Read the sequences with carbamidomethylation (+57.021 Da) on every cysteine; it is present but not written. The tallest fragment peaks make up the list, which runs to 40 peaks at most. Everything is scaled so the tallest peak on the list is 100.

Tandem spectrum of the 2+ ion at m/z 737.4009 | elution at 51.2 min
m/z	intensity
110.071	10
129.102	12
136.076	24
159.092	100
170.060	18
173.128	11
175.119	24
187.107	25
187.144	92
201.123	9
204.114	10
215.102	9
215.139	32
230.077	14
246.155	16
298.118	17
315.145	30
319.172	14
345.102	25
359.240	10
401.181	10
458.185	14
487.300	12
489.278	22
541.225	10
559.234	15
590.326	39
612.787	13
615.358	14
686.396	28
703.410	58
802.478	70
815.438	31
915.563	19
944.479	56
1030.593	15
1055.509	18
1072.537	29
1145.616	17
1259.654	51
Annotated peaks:
175.119 y1 +R
319.172 y3 +SG
489.278 y5 +GI
590.326 y6 +T
703.410 y7 +I
802.478 y8 +V
915.563 y9 +I
1030.593 y10 +D
1145.616 y11 +D
1259.654 y12 +N
215.139 b2 +TI
559.234 b5 +NDD
541.225 b5-H2O
187.144 a2
173.128 IS-CO internal
201.123 IS internal
230.077 ND internal
345.102 NDD internal
458.185 INDD internal
Candidates, best first:
* TINDDIVITGISGR: 0.99
Monoisotopic mass: 1472.7835 Da
Intensity explained: 53%
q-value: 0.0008
Species: Psylliodes chrysocephalus
Observed mass: 1472.787 Da
Termini: one end was not made by the enzyme
Stretches of unproven order: T1-I2, G10-I11, S12-G13

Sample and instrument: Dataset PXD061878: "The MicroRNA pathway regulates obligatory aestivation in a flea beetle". The sample originates from Psylliodes chrysocephalus. Recorded for this sample: material: whole body, adult females (pool of 4). The peptides come from proteins digested with trypsin. MS/MS on Q Exactive, fragmentation by HCD.